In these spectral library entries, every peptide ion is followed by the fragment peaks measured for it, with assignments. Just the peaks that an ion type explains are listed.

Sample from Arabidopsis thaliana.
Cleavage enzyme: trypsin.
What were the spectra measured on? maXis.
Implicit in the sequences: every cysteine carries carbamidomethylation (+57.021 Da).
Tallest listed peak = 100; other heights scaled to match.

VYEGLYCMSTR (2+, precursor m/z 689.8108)
    235.144;42 a2
    263.139;19 b2
    265.118;9 internal YE-CO
    276.167;2 y2
    282.144;2 internal EGL-H2O
    292.078;2 internal CM
    293.113;9 internal YE
    300.154;6 internal EGL
    324.102;2 internal YC
    334.175;2 internal GLY
    346.174;2 y3-NH3
    350.134;17 internal YEG
    363.199;14 y3
    392.179;5 b3
    421.211;2 a4
    449.203;6 b4
    463.216;7 internal YEGL
    477.209;2 y4-NH3
    494.238;17 y4
    562.283;3 b5
    637.242;4 y5-NH3
    640.274;2 y10++
    654.268;50 y5
    800.314;2 y6-NH3
    817.333;89 y6
    930.417;18 y7
    970.408;2 y8-NH3
    987.439;92 y8
    1098.474;12 y9-H2O
    1116.480;100 y9
    1279.542;15 y10
ID confidence: confident, 99%